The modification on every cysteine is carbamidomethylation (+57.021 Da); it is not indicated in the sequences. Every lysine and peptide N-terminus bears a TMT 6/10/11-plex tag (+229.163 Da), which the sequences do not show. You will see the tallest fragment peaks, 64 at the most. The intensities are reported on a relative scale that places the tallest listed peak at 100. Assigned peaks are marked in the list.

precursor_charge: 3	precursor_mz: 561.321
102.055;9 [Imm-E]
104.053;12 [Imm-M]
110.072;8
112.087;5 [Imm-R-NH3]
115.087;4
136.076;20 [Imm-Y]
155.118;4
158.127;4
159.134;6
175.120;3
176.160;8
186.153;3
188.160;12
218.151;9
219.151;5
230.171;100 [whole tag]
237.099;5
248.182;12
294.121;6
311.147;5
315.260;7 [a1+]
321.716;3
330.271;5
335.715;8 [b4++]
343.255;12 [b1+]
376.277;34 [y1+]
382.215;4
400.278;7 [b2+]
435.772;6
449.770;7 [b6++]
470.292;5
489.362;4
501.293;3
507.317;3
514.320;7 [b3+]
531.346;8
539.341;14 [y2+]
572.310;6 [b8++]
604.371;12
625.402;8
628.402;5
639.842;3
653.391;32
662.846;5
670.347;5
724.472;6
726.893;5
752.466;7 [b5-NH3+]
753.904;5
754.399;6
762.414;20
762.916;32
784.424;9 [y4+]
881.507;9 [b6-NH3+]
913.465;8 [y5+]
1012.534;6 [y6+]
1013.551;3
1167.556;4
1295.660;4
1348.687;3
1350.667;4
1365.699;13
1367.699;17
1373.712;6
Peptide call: LGNRVEMNYK
ID confidence: 99%
Modified residues: only the fixed ones
Elemental formula: C68[13C]8H126N18[15N]2O20S
Theoretical neutral mass: 1680.9387 Da
Backbone bonds with an ion: 8 of 9
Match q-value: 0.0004
Source protein: Phosphorylated adapter RNA export protein (Phax, Q9JJT9)
Measured neutral mass: 1680.941 Da
Residues the ladder does not order: M7-N8

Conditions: The analysed material came from Mus musculus. Recorded for this sample: strain: C3H/10T1/2; material: cell lysate; extract: 4xS1m aptamer RNA pulldown, RNase A eluate. Digest: trypsin. Recorded with HCD fragmentation (instrument: LTQ Orbitrap Elite).